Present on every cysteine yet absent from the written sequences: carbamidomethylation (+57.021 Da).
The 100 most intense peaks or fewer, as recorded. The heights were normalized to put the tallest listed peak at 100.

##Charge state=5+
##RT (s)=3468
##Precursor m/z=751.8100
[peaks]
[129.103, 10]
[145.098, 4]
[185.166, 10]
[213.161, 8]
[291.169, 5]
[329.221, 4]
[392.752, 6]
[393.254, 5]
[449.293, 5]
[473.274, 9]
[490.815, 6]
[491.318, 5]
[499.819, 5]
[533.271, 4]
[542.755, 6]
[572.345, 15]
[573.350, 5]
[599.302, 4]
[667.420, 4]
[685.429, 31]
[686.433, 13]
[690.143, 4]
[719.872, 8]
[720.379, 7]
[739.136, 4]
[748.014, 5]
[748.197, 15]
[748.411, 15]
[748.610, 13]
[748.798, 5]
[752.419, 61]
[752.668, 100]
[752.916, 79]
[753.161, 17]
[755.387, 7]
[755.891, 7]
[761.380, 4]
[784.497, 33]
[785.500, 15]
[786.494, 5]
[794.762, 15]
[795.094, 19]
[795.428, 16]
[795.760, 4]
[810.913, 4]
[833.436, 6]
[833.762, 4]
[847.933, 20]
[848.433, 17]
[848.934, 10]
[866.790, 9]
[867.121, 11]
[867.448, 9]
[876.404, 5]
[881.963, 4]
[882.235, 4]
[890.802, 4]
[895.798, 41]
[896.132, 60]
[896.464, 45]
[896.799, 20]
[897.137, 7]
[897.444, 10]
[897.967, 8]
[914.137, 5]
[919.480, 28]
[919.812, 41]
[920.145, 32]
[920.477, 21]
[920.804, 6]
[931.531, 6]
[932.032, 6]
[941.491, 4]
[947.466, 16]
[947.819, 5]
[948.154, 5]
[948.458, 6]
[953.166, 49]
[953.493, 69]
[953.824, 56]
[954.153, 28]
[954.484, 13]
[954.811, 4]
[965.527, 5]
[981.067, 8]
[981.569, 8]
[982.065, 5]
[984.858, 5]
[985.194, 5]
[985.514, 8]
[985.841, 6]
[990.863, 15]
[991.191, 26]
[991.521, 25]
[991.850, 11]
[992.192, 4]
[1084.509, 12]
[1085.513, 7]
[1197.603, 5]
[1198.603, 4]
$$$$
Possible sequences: {"LVKTGSVVLTASTDLRGYVVGQALQLHADVENQSGK with an M+1 precursor": "90%"}
Modifications: none
Monoisotopic mass: 3753.0061 Da
Intensity explained: 69%
Protein: Arrestin domain-containing protein 1 (ARRDC1, Q8N5I2)
Location: 160-195
Species: Homo sapiens
Precursor neutral mass: 3754.014 Da (M+1 peak)
Order taken from the database: L1-V2, K3-V7, T13-D14, L15-Y18, G21-Q22, L24-Q25, V30-E31, N32-Q33, S34-K36
Peak annotations: 129.10 -> y1-H2O | 185.17 -> a2 | 213.16 -> b2 | 291.17 -> y3 | 329.22 -> internal-VKT | 392.75 -> b8²⁺ | 393.25 -> b8²⁺+i | 449.29 -> b9²⁺ | 490.82 -> b10-H2O²⁺ | 491.32 -> b10-H2O²⁺+i | 499.82 -> b10²⁺ | 533.27 -> y5 | 542.76 -> y10²⁺ | 599.30 -> y11²⁺ | 667.42 -> b7-H2O | 685.43 -> b7 | 686.43 -> b7+i | 719.87 -> y13²⁺ | 720.38 -> y13²⁺+i | 748.01 -> precursor-H2O⁵⁺ | 748.20 -> precursor-NH3⁵⁺ | 755.39 -> y14²⁺ | 755.89 -> y14²⁺+i | 761.38 -> y7 | 784.50 -> b8 | 785.50 -> b8+i | 794.76 -> y22³⁺ | 795.09 -> y22³⁺+i | 795.43 -> y22³⁺+2i | 795.76 -> y22³⁺+3i | 810.91 -> y15-NH3²⁺ | 847.93 -> y16²⁺ | 848.43 -> y16²⁺+i | 848.93 -> y16²⁺+2i | 866.79 -> y24³⁺ | 867.12 -> y24³⁺+i | 867.45 -> y24³⁺+2i | 876.40 -> y8 | 895.80 -> y25³⁺ | 896.13 -> y25³⁺+i | 896.46 -> y25³⁺+2i | 896.80 -> y25³⁺+3i | 919.48 -> y26³⁺ | 919.81 -> y26³⁺+i | 920.15 -> y26³⁺+2i | 920.48 -> y26³⁺+3i | 931.53 -> b18²⁺ | 932.03 -> b18²⁺+i | 947.47 -> y9 | 953.17 -> y27³⁺ | 953.49 -> y27³⁺+i | 953.82 -> y27³⁺+2i | 954.15 -> y27³⁺+3i | 981.07 -> b19²⁺ | 981.57 -> b19²⁺+i | 982.07 -> b19²⁺+2i | 990.86 -> y28³⁺ | 991.19 -> y28³⁺+i | 991.52 -> y28³⁺+2i | 991.85 -> y28³⁺+3i | 1084.51 -> y10 | 1085.51 -> y10+i | 1197.60 -> y11 | 1198.60 -> y11+i

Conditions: The sample is from Homo sapiens. The protease used was trypsin. The fragmentation method was HCD.